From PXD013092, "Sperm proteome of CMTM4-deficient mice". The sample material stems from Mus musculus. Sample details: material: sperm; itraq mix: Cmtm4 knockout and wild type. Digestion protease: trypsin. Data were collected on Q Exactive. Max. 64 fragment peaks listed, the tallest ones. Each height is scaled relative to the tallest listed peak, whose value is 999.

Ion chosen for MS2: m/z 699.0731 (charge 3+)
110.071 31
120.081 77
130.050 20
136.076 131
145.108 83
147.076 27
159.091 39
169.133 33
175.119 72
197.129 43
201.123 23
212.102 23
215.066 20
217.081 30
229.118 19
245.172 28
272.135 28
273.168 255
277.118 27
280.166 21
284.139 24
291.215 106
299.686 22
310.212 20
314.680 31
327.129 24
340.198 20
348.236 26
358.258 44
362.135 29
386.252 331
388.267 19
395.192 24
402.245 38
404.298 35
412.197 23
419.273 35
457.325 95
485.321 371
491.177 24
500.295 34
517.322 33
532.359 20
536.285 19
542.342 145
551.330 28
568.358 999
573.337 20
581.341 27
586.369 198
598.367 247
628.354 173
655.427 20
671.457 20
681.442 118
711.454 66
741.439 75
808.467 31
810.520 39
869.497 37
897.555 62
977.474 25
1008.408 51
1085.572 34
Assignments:
- 175.119: y(1)
- 402.245: y(3)
- 598.367: y(5)
- 299.686: y(5)²⁺
- 711.454: y(6)
- 810.520: y(7)
- 897.555: y(8)
- 386.252: b(2)
- 500.295: b(3)
- 628.354: b(4)
- 741.439: b(5)
- 869.497: b(6)
- 1085.572: b(8)
- 272.135: y(2)-NH3
- 581.341: y(5)-NH3
- 358.258: a(2)
- 310.212: internal VIP
- 145.108: tag ion
Candidates:
1) (+144.10)-LQNQLQTDLSVIPVINR [firm]
Modifications: an iTRAQ 4-plex tag on the N-terminus
Calculated monoisotopic mass: 2094.1919 Da
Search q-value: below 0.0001
Source protein: Aminopeptidase N (Anpep, P97449)